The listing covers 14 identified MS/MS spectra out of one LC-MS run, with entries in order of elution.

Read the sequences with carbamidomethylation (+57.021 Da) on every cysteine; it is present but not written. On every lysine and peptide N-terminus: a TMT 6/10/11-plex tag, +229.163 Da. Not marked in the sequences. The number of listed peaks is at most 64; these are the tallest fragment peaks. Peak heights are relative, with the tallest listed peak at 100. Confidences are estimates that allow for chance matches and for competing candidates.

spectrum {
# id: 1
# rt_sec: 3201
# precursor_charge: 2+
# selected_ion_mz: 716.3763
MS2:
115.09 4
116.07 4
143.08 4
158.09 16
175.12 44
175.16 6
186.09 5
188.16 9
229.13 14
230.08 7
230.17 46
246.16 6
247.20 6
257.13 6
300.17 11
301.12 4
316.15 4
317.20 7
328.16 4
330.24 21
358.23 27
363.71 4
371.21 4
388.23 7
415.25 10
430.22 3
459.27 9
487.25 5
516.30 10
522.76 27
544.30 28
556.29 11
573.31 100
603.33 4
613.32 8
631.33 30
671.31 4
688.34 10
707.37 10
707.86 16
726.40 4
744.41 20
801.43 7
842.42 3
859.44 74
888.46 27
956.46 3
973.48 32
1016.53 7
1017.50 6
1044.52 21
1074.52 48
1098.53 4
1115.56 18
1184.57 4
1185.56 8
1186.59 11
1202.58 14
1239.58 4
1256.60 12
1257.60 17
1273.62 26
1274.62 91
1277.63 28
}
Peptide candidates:
* QGESLDNAAAAR (secure)
PTMs: only the fixed ones
Mass error: +4.5 ppm
Backbone bonds with an ion: 11 of 11
Observed mass: 1430.738 Da
Stretches of unproven order: none
Marked peaks:
| m/z | ion |
|---|---|
| 175.12 | y1 |
| 246.16 | y2 |
| 317.20 | y3 |
| 388.23 | y4 |
| 459.27 | y5 |
| 573.31 | y6 |
| 688.34 | y7 |
| 801.43 | y8 |
| 888.46 | y9 |
| 1017.50 | y10 |
| 1074.52 | y11 |
| 358.23 | b1 |
| 415.25 | b2 |
| 544.30 | b3 |
| 631.33 | b4 |
| 744.41 | b5 |
| 859.44 | b6 |
| 973.48 | b7 |
| 1044.52 | b8 |
| 1115.56 | b9 |
| 1186.59 | b10 |
| 158.09 | y1-NH3 |
| 229.13 | y2-NH3 |
| 300.17 | y3-NH3 |
| 371.21 | y4-NH3 |
| 556.29 | y6-NH3 |
| 671.31 | y7-NH3 |
| 613.32 | b4-H2O |
| 726.40 | b5-H2O |
| 842.42 | b6-NH3 |
| 956.46 | b7-NH3 |
| 1098.53 | b9-NH3 |
| 330.24 | a1 |
| 516.30 | a3 |
| 603.33 | a4 |
| 1016.53 | a8 |
| 707.37 | prec-H2O²⁺ |
| 707.86 | prec-NH3²⁺ |
| 115.09 | int AA-CO |
| 143.08 | int AA |
| 186.09 | int NA |
| 230.08 | int DN |
| 257.13 | int NAA |
| 301.12 | int DNA |
| 316.15 | int SLD |
| 328.16 | int NAAA |
| 230.17 | whole tag |

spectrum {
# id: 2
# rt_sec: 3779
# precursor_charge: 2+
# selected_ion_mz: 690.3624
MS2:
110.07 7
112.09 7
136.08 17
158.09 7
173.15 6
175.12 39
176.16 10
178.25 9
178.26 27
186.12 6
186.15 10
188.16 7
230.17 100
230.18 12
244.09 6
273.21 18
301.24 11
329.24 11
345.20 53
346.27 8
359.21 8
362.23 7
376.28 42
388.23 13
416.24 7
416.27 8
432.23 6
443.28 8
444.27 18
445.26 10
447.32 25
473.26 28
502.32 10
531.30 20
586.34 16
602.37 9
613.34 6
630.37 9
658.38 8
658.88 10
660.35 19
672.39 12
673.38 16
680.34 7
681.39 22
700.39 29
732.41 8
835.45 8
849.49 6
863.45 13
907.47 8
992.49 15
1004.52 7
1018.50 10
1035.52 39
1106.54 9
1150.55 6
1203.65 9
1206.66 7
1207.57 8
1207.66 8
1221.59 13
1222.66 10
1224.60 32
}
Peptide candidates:
* DQINYENVR (secure)
PTMs: only the fixed ones
Mass error: +4.2 ppm
Backbone bonds with an ion: 8 of 8
Observed mass: 1378.710 Da
Stretches of unproven order: none
Marked peaks:
| m/z | ion |
|---|---|
| 175.12 | y1 |
| 388.23 | y3 |
| 680.34 | y5 |
| 907.47 | y7 |
| 1035.52 | y8 |
| 345.20 | b1 |
| 473.26 | b2 |
| 586.34 | b3 |
| 700.39 | b4 |
| 863.45 | b5 |
| 992.49 | b6 |
| 1106.54 | b7 |
| 158.09 | y1-NH3 |
| 1018.50 | y8-NH3 |
| 445.26 | a2 |
| 672.39 | a4 |
| 835.45 | a5 |
| 112.09 | immonium R-NH3 |
| 136.08 | immonium Y |
| 230.17 | whole tag |

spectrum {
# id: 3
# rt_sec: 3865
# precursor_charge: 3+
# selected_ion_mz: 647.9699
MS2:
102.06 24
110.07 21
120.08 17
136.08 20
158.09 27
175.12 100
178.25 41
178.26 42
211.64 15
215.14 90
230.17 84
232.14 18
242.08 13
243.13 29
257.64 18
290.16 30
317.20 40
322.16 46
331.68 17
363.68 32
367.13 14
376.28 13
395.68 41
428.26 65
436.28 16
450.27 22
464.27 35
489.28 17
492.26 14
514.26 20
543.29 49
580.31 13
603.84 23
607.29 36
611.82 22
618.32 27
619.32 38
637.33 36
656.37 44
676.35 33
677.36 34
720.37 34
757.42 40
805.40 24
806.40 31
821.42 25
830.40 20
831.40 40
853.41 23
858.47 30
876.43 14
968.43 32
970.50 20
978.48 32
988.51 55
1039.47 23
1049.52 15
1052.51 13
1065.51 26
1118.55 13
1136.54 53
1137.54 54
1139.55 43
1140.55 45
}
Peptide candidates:
* M[Oxidation]HEM[Oxidation]LADTDGYLER (secure)
PTMs: oxidation on M1 and oxidation on M4
Mass error: +3.5 ppm
Backbone bonds with an ion: 9 of 13
Observed mass: 1940.888 Da
Stretches of unproven order: M1-H2, T8-D9, Y11-E13
Marked peaks:
| m/z | ion |
|---|---|
| 175.12 | y1 |
| 580.31 | y4 |
| 637.33 | y5 |
| 853.41 | y7 |
| 968.43 | y8 |
| 1039.47 | y9 |
| 514.26 | b2 |
| 257.64 | b2²⁺ |
| 322.16 | b3²⁺ |
| 395.68 | b4²⁺ |
| 158.09 | y1-NH3 |
| 619.32 | y5-H2O |
| 450.27 | b2-CH4SO |
| 102.06 | immonium E |
| 110.07 | immonium H |
| 136.08 | immonium Y |
| 230.17 | whole tag |
Probable co-eluting peptide: SFPDEATAAR (2+), giving b2 464.27, y5 489.28, y6 618.32, b4 676.35, b5 805.40, y8 830.40, b6 876.43

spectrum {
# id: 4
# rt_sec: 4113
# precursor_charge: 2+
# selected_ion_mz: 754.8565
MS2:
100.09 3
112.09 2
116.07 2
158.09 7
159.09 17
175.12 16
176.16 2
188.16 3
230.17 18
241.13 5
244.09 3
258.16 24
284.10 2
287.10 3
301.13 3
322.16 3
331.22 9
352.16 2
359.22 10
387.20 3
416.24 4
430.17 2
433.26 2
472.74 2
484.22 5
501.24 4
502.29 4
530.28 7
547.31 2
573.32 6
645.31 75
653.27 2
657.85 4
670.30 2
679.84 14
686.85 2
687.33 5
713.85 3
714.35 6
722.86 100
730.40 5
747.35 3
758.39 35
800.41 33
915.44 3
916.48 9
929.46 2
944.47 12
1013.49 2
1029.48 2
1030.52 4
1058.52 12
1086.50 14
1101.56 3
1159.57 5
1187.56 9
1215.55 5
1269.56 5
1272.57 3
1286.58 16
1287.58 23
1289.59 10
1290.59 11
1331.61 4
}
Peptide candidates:
* EGNDLWNEM[Oxidation]R (secure)
PTMs: oxidation on M9
Mass error: +3.7 ppm
Backbone bonds with an ion: 9 of 9
Observed mass: 1507.698 Da
Stretches of unproven order: none
Marked peaks:
| m/z | ion |
|---|---|
| 175.12 | y1 |
| 322.16 | y2 |
| 359.22 | b1 |
| 416.24 | b2 |
| 530.28 | b3 |
| 645.31 | b4 |
| 758.39 | b5 |
| 944.47 | b6 |
| 1058.52 | b7 |
| 1187.56 | b8 |
| 158.09 | y1-NH3 |
| 258.16 | y2-CH4SO |
| 387.20 | y3-CH4SO |
| 501.24 | y4-CH4SO |
| 687.33 | y5-CH4SO |
| 800.41 | y6-CH4SO |
| 915.44 | y7-CH4SO |
| 1029.48 | y8-CH4SO |
| 1086.50 | y9-CH4SO |
| 331.22 | a1 |
| 502.29 | a3 |
| 730.40 | a5 |
| 916.48 | a6 |
| 1030.52 | a7 |
| 1159.57 | a8 |
| 722.86 | prec-CH4SO²⁺ |
| 287.10 | int GND |
| 430.17 | int WNE |
| 112.09 | immonium R-NH3 |
| 159.09 | immonium W |
| 230.17 | whole tag |

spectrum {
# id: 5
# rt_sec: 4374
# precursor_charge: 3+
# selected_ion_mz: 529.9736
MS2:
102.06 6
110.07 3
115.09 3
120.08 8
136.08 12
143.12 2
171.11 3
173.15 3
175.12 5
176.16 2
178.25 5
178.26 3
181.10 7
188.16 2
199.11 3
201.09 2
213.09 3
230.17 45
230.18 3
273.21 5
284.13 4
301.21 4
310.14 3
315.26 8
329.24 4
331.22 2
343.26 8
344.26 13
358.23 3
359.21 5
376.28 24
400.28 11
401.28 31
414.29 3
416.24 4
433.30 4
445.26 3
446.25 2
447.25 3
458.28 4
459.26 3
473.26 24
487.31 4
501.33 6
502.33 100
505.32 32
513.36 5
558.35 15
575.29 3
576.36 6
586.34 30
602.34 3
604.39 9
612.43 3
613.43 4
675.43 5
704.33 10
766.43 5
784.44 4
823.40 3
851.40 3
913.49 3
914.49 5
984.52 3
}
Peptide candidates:
* ENIPTEAVEK (secure)
PTMs: only the fixed ones
Mass error: +4.3 ppm
Backbone bonds with an ion: 8 of 9
Observed mass: 1586.899 Da
Stretches of unproven order: P4-T5
Marked peaks:
| m/z | ion |
|---|---|
| 376.28 | y1 |
| 505.32 | y2 |
| 604.39 | y3 |
| 675.43 | y4 |
| 359.21 | b1 |
| 473.26 | b2 |
| 586.34 | b3 |
| 784.44 | b5 |
| 913.49 | b6 |
| 984.52 | b7 |
| 487.31 | y2-H2O |
| 766.43 | b5-H2O |
| 331.22 | a1 |
| 445.26 | a2 |
| 558.35 | a3 |
| 102.06 | immonium E |
| 230.17 | whole tag |

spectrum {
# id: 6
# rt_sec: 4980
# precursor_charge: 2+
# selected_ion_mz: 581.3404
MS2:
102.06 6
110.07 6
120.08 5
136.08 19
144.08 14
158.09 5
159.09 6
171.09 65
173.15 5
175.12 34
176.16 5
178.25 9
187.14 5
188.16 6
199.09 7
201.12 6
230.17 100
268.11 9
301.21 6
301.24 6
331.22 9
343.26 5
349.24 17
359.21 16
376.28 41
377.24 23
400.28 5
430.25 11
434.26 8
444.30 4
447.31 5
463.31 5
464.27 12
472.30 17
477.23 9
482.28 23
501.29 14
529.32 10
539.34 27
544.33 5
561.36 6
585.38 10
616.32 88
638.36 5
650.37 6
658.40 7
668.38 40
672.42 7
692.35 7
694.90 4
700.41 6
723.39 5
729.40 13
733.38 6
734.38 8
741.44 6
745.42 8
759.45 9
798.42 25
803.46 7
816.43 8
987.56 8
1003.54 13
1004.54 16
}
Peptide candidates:
* EILSSLDR (probable)
PTMs: only the fixed ones
Mass error: +5.0 ppm
Backbone bonds with an ion: 6 of 7
Observed mass: 1160.666 Da
Stretches of unproven order: L6-D7
Marked peaks:
| m/z | ion |
|---|---|
| 175.12 | y1 |
| 803.46 | y7 |
| 359.21 | b1 |
| 472.30 | b2 |
| 585.38 | b3 |
| 672.42 | b4 |
| 759.45 | b5 |
| 987.56 | b7 |
| 158.09 | y1-NH3 |
| 741.44 | b5-H2O |
| 331.22 | a1 |
| 444.30 | a2 |
| 102.06 | immonium E |
| 230.17 | whole tag |

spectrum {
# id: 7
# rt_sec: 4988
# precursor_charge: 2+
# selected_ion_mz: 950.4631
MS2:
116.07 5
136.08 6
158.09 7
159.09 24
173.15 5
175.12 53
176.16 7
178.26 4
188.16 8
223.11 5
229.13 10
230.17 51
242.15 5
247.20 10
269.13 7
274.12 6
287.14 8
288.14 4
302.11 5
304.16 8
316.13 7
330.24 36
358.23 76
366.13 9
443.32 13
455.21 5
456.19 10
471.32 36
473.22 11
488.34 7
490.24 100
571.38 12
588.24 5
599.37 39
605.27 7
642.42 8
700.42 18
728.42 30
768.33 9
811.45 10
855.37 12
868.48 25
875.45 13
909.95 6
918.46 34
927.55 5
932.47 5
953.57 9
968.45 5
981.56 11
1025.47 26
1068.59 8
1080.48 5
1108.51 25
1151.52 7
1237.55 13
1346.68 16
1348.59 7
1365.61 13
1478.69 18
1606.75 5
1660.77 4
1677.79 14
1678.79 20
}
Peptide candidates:
* QLQEM[Oxidation]GISYDWER (secure)
PTMs: oxidation on M5
Mass error: +4.3 ppm
Backbone bonds with an ion: 12 of 12
Observed mass: 1898.912 Da
Stretches of unproven order: none
Marked peaks:
| m/z | ion |
|---|---|
| 175.12 | y1 |
| 304.16 | y2 |
| 490.24 | y3 |
| 605.27 | y4 |
| 768.33 | y5 |
| 855.37 | y6 |
| 968.45 | y7 |
| 1025.47 | y8 |
| 358.23 | b1 |
| 471.32 | b2 |
| 599.37 | b3 |
| 728.42 | b4 |
| 875.45 | b5 |
| 932.47 | b6 |
| 158.09 | y1-NH3 |
| 287.14 | y2-NH3 |
| 473.22 | y3-NH3 |
| 588.24 | y4-NH3 |
| 1108.51 | y9-CH4SO |
| 1237.55 | y10-CH4SO |
| 1365.61 | y11-CH4SO |
| 1478.69 | y12-CH4SO |
| 811.45 | b5-CH4SO |
| 868.48 | b6-CH4SO |
| 981.56 | b7-CH4SO |
| 1068.59 | b8-CH4SO |
| 1346.68 | b10-CH4SO |
| 330.24 | a1 |
| 443.32 | a2 |
| 571.38 | a3 |
| 700.42 | a4 |
| 918.46 | prec-CH4SO²⁺ |
| 242.15 | int LQ |
| 274.12 | int DW-CO |
| 302.11 | int DW |
| 316.13 | int WE |
| 366.13 | int SYD |
| 136.08 | immonium Y |
| 159.09 | immonium W |
| 230.17 | whole tag |

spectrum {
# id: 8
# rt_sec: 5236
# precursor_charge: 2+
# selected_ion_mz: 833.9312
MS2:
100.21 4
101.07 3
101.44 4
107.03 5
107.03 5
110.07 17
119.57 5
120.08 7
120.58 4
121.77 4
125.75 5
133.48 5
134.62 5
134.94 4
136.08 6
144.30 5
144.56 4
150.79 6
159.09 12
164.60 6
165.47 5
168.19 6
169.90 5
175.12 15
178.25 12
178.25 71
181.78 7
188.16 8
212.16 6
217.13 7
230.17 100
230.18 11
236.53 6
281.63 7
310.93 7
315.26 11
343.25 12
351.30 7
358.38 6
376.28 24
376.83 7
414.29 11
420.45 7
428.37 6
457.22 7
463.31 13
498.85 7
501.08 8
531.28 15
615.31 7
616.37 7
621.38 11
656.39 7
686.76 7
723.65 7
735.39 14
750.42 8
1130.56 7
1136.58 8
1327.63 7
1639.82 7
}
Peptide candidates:
* WDAEWETGSK (probable)
PTMs: only the fixed ones
Mass error: +4.4 ppm
Backbone bonds with an ion: 5 of 9
Observed mass: 1665.848 Da
Stretches of unproven order: W1-D2, A3-W5, T7-G8
Marked peaks:
| m/z | ion |
|---|---|
| 376.28 | y1 |
| 463.31 | y2 |
| 621.38 | y4 |
| 750.42 | y5 |
| 1136.58 | y8 |
| 531.28 | b2 |
| 159.09 | immonium W |
| 230.17 | whole tag |

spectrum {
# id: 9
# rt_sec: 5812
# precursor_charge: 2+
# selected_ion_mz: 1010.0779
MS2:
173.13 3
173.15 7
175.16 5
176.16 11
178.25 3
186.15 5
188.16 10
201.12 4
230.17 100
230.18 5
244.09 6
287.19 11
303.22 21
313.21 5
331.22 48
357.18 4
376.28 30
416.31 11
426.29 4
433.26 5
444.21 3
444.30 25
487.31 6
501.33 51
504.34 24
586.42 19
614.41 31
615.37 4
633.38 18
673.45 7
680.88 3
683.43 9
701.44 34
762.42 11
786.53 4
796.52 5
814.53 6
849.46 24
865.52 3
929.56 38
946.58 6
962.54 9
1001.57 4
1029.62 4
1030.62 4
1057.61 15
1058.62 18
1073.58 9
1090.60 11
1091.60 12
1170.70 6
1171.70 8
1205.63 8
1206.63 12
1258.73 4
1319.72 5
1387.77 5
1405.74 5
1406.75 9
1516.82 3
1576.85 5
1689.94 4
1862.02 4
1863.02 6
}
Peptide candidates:
* TLGLSIDQLSEEQK (secure)
PTMs: only the fixed ones
Mass error: +5.5 ppm
Backbone bonds with an ion: 13 of 13
Observed mass: 2018.141 Da
Stretches of unproven order: none
Marked peaks:
| m/z | ion |
|---|---|
| 376.28 | y1 |
| 504.34 | y2 |
| 633.38 | y3 |
| 762.42 | y4 |
| 849.46 | y5 |
| 962.54 | y6 |
| 1090.60 | y7 |
| 1205.63 | y8 |
| 1405.74 | y10 |
| 331.22 | b1 |
| 444.30 | b2 |
| 501.33 | b3 |
| 614.41 | b4 |
| 701.44 | b5 |
| 814.53 | b6 |
| 929.56 | b7 |
| 1057.61 | b8 |
| 1170.70 | b9 |
| 487.31 | y2-NH3 |
| 615.37 | y3-H2O |
| 1073.58 | y7-NH3 |
| 426.29 | b2-H2O |
| 683.43 | b5-H2O |
| 796.52 | b6-H2O |
| 303.22 | a1 |
| 416.31 | a2 |
| 586.42 | a4 |
| 673.45 | a5 |
| 786.53 | a6 |
| 1029.62 | a8 |
| 173.13 | int LS-CO |
| 201.12 | int LS |
| 244.09 | int DQ |
| 357.18 | int IDQ |
| 444.21 | int SIDQ |
| 230.17 | whole tag |
| 1030.62 | a8 M+1 |
| 1058.62 | b8 M+1 |
| 1091.60 | y7 M+1 |
| 1171.70 | b9 M+1 |
| 1206.63 | y8 M+1 |

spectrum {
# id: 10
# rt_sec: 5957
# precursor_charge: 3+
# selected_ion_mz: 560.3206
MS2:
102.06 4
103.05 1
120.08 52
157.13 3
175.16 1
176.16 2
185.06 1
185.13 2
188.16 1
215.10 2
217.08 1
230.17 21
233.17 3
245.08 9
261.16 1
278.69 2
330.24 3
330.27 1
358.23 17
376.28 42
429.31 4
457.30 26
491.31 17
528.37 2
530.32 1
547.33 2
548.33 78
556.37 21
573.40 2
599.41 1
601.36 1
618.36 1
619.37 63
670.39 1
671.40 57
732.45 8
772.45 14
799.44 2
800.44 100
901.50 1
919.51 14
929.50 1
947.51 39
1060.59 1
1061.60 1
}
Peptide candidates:
* QVVDEFLAGDK (secure)
PTMs: only the fixed ones
Mass error: +3.4 ppm
Backbone bonds with an ion: 10 of 10
Observed mass: 1677.940 Da
Stretches of unproven order: none
Marked peaks:
| m/z | ion |
|---|---|
| 376.28 | y1 |
| 491.31 | y2 |
| 548.33 | y3 |
| 619.37 | y4 |
| 732.45 | y5 |
| 358.23 | b1 |
| 457.30 | b2 |
| 556.37 | b3 |
| 671.40 | b4 |
| 800.44 | b5 |
| 947.51 | b6 |
| 1060.59 | b7 |
| 530.32 | y3-H2O |
| 601.36 | y4-H2O |
| 929.50 | b6-H2O |
| 330.24 | a1 |
| 429.31 | a2 |
| 528.37 | a3 |
| 772.45 | a5 |
| 919.51 | a6 |
| 157.13 | int LA-CO |
| 185.13 | int LA |
| 215.10 | int VD |
| 217.08 | int DE-CO |
| 233.17 | int FL-CO |
| 245.08 | int DE |
| 261.16 | int FL |
| 102.06 | immonium E |
| 120.08 | immonium F |
| 230.17 | whole tag |
| 1061.60 | b7 M+1 |

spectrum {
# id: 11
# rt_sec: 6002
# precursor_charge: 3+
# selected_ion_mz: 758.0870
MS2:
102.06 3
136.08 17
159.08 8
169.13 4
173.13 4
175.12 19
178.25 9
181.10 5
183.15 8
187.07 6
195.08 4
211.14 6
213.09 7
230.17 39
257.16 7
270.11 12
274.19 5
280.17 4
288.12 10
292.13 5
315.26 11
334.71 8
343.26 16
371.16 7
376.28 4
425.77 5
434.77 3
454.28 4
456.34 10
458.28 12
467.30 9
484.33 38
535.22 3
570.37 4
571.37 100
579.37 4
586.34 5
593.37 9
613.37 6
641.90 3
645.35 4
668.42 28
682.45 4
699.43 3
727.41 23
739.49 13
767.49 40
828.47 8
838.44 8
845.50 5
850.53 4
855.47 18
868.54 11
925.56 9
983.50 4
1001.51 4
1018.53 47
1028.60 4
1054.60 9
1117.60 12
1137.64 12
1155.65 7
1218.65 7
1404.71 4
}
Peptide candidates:
* ILDPVTGETVYQNEPIVR (secure)
PTMs: only the fixed ones
Mass error: +3.4 ppm
Backbone bonds with an ion: 16 of 17
Observed mass: 2271.239 Da
Stretches of unproven order: P15-I16
Marked peaks:
| m/z | ion |
|---|---|
| 175.12 | y1 |
| 274.19 | y2 |
| 484.33 | y4 |
| 613.37 | y5 |
| 727.41 | y6 |
| 855.47 | y7 |
| 1018.53 | y8 |
| 1117.60 | y9 |
| 1218.65 | y10 |
| 1404.71 | y12 |
| 343.26 | b1 |
| 456.34 | b2 |
| 571.37 | b3 |
| 668.42 | b4 |
| 767.49 | b5 |
| 868.54 | b6 |
| 925.56 | b7 |
| 1054.60 | b8 |
| 1155.65 | b9 |
| 257.16 | y2-NH3 |
| 467.30 | y4-NH3 |
| 838.44 | y7-NH3 |
| 1001.51 | y8-NH3 |
| 850.53 | b6-H2O |
| 1137.64 | b9-H2O |
| 315.26 | a1 |
| 739.49 | a5 |
| 159.08 | int TG |
| 183.15 | int PI-CO |
| 187.07 | int GE |
| 211.14 | int PI |
| 213.09 | int DP |
| 270.11 | int TGE-H2O |
| 288.12 | int TGE |
| 292.13 | int YQ |
| 535.22 | int YQNE |
| 102.06 | immonium E |
| 136.08 | immonium Y |
| 230.17 | whole tag |

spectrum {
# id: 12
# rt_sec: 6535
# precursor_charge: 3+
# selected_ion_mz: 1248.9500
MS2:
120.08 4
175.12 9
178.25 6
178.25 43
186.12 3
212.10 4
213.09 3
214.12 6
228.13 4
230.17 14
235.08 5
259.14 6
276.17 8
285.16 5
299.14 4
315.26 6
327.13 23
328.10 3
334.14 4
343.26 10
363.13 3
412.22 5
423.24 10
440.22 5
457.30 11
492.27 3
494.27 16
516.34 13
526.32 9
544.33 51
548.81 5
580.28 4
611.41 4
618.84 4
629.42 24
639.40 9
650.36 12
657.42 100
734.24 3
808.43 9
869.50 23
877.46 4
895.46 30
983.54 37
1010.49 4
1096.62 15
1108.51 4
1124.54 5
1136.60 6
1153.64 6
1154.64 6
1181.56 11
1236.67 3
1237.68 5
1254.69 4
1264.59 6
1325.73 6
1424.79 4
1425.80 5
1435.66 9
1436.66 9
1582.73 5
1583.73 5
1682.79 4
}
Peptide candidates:
* INSIPDNIGTAVNVQSM[Oxidation]VFGNM[Oxidation]GNDSGTGVAFTR (secure)
PTMs: oxidation on M17 and oxidation on M22
Mass error: +5.2 ppm
Backbone bonds with an ion: 21 of 33
Observed mass: 3743.828 Da
Stretches of unproven order: P5-D6, N13-M22, G27-T28, G29-V30
Marked peaks:
| m/z | ion |
|---|---|
| 175.12 | y1 |
| 276.17 | y2 |
| 423.24 | y3 |
| 494.27 | y4 |
| 650.36 | y6 |
| 808.43 | y8 |
| 895.46 | y9 |
| 1010.49 | y10 |
| 1124.54 | y11 |
| 1181.56 | y12 |
| 343.26 | b1 |
| 457.30 | b2 |
| 544.33 | b3 |
| 657.42 | b4 |
| 869.50 | b6 |
| 983.54 | b7 |
| 1096.62 | b8 |
| 1153.64 | b9 |
| 1254.69 | b10 |
| 1325.73 | b11 |
| 1424.79 | b12 |
| 259.14 | y2-NH3 |
| 877.46 | y9-H2O |
| 1264.59 | y13-CH4SO |
| 1435.66 | y15-CH4SO |
| 1582.73 | y16-CH4SO |
| 526.32 | b3-H2O |
| 639.40 | b4-H2O |
| 1236.67 | b10-H2O |
| 1237.68 | b10-NH3 |
| 315.26 | a1 |
| 516.34 | a3 |
| 629.42 | a4 |
| 186.12 | int VN-CO |
| 213.09 | int PD |
| 214.12 | int VN |
| 228.13 | int NI |
| 235.08 | int SM[Oxidation] |
| 285.16 | int NIG |
| 327.13 | int PDN |
| 334.14 | int SM[Oxidation]V |
| 363.13 | int QSM[Oxidation] |
| 412.22 | int NSIP |
| 440.22 | int IPDN |
| 120.08 | immonium F |
| 230.17 | whole tag |
| 1154.64 | b9 M+1 |
| 1425.80 | b12 M+1 |
| 1436.66 | y15-CH4SO M+1 |
| 1583.73 | y16-CH4SO M+1 |

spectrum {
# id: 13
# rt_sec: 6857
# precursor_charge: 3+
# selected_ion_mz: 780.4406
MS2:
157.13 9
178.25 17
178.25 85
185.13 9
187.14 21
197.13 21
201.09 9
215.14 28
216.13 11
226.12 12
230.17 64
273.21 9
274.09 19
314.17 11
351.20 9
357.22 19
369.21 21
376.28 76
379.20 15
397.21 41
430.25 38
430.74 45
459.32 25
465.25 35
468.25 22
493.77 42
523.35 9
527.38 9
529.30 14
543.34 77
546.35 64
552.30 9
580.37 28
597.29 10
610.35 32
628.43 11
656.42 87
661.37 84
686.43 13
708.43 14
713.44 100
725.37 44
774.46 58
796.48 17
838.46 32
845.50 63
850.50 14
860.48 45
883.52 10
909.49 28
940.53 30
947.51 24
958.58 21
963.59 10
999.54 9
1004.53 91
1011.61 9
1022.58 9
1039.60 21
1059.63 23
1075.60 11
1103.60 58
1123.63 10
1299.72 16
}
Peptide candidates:
* AEILGM[Oxidation]SGVLTLAIDSM[Oxidation]K (secure)
PTMs: oxidation on M6 and oxidation on M17
Mass error: +4.5 ppm
Backbone bonds with an ion: 15 of 17
Observed mass: 2338.300 Da
Stretches of unproven order: A1-E2, S16-M17
Marked peaks:
| m/z | ion |
|---|---|
| 376.28 | y1 |
| 610.35 | y3 |
| 725.37 | y4 |
| 838.46 | y5 |
| 909.49 | y6 |
| 1022.58 | y7 |
| 1123.63 | y8 |
| 430.25 | b2 |
| 543.34 | b3 |
| 656.42 | b4 |
| 713.44 | b5 |
| 860.48 | b6 |
| 947.51 | b7 |
| 1004.53 | b8 |
| 1103.60 | b9 |
| 459.32 | y2-CH4SO |
| 546.35 | y3-CH4SO |
| 661.37 | y4-CH4SO |
| 774.46 | y5-CH4SO |
| 845.50 | y6-CH4SO |
| 958.58 | y7-CH4SO |
| 1059.63 | y8-CH4SO |
| 796.48 | b6-CH4SO |
| 883.52 | b7-CH4SO |
| 940.53 | b8-CH4SO |
| 1039.60 | b9-CH4SO |
| 1299.72 | b11-H2O |
| 273.21 | a1 |
| 628.43 | a4 |
| 1075.60 | a9 |
| 157.13 | int LA-CO |
| 185.13 | int LA |
| 187.14 | int LT-CO |
| 197.13 | int LT-H2O |
| 215.14 | int LT |
| 230.17 | whole tag |

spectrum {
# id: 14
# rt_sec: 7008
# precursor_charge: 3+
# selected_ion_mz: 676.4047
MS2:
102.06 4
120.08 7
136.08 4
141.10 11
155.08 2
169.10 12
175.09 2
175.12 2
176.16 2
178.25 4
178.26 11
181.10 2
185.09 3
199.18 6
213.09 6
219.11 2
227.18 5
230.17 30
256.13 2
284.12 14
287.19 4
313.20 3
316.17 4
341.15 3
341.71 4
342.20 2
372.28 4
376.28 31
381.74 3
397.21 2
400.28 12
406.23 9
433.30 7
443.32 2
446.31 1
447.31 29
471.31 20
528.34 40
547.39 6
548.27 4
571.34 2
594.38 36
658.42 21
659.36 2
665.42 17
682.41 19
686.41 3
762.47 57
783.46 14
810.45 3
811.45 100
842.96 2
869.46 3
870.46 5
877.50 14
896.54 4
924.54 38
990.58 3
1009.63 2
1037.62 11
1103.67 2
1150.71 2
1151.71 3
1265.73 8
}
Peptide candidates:
* GLAGPGEILLDPAFAK (secure)
PTMs: only the fixed ones
Mass error: +2.7 ppm
Backbone bonds with an ion: 14 of 15
Observed mass: 2026.192 Da
Stretches of unproven order: P5-G6
Marked peaks:
| m/z | ion |
|---|---|
| 376.28 | y1 |
| 447.31 | y2 |
| 594.38 | y3 |
| 665.42 | y4 |
| 762.47 | y5 |
| 381.74 | y5²⁺ |
| 877.50 | y6 |
| 990.58 | y7 |
| 1103.67 | y8 |
| 287.19 | b1 |
| 400.28 | b2 |
| 471.31 | b3 |
| 528.34 | b4 |
| 682.41 | b6 |
| 811.45 | b7 |
| 924.54 | b8 |
| 1037.62 | b9 |
| 1150.71 | b10 |
| 1265.73 | b11 |
| 372.28 | a2 |
| 443.32 | a3 |
| 783.46 | a7 |
| 896.54 | a8 |
| 1009.63 | a9 |
| 141.10 | int PA-CO |
| 155.08 | int GP |
| 169.10 | int PA |
| 185.09 | int DP-CO |
| 199.18 | int IL-CO |
| 213.09 | int DP |
| 219.11 | int AF |
| 227.18 | int IL |
| 284.12 | int PGE |
| 316.17 | int PAF |
| 341.15 | int GPGE |
| 342.20 | int LLD |
| 397.21 | int PGEI |
| 102.06 | immonium E |
| 120.08 | immonium F |
| 230.17 | whole tag |
| 1151.71 | b10 M+1 |

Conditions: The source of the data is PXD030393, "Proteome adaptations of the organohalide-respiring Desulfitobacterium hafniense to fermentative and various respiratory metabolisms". This one is from Desulfitobacterium hafniense DCB-2. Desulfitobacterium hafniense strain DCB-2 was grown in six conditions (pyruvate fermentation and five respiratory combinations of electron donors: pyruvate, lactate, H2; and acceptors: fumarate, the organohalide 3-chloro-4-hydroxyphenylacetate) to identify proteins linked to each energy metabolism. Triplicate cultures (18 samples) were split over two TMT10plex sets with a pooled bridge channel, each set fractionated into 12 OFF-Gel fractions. Conditions of this sample: strain: DCB-2; material: cells; extract: OFF-Gel peptide fraction; fraction: 01. The proteins were cleaved with trypsin. Setup: Orbitrap Fusion Lumos, HCD.